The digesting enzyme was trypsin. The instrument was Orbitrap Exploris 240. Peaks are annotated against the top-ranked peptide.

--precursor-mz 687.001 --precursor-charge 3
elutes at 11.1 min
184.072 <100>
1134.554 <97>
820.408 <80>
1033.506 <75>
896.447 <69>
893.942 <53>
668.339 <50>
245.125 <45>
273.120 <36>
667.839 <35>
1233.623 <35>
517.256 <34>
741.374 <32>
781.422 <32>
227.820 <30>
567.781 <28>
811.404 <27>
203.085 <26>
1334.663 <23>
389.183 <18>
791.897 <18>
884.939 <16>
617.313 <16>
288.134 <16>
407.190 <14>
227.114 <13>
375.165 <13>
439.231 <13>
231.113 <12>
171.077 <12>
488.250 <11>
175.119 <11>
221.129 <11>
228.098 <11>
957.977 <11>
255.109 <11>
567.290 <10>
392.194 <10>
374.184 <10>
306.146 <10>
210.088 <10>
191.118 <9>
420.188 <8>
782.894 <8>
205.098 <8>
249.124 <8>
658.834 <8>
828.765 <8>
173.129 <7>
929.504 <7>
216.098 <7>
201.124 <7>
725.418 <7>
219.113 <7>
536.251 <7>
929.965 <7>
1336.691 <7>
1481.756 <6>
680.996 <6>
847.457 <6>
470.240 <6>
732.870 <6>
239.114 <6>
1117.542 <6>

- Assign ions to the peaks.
  175.12  y(1)
439.23  y(3)
567.29  y(4)
668.34  y(5)
781.42  y(6)
896.45  y(7)
1033.51  y(8)
517.26  y(8) 2+
1134.55  y(9)
567.78  y(9) 2+
1233.62  y(10)
617.31  y(10) 2+
1334.66  y(11)
667.84  y(11) 2+
741.37  y(12) 2+
791.90  y(13) 2+
820.41  y(14) 2+
893.94  y(15) 2+
957.98  y(17) 2+
273.12  b(4)
420.19  b(5)
658.83  y(11)-H2O 2+
782.89  y(13)-H2O 2+
811.40  y(14)-H2O 2+
884.94  y(15)-H2O 2+
184.07  b(3)-H2O
255.11  b(4)-H2O
245.13  a(4)
392.19  a(5)
681.00  precursor-H2O 3+
173.13  int. TV-CO
191.12  int. AF-CO
201.12  int. TV
205.10  int. FG
216.10  int. SGA
219.11  int. AF
221.13  int. TF-CO
231.11  int. TF-H2O
239.11  int. TH
249.12  int. TF
288.13  int. FGT-H2O
306.15  int. FGT
407.19  int. GTFT

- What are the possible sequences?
  GSGAFGTFTVTHDITQYTR (secure)

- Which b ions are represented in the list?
  b4 and b5.

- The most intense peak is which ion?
  That's b(3)-H2O at m/z 184.072, in other words the first 3 residues (GSG), charge 1+ after loss of water.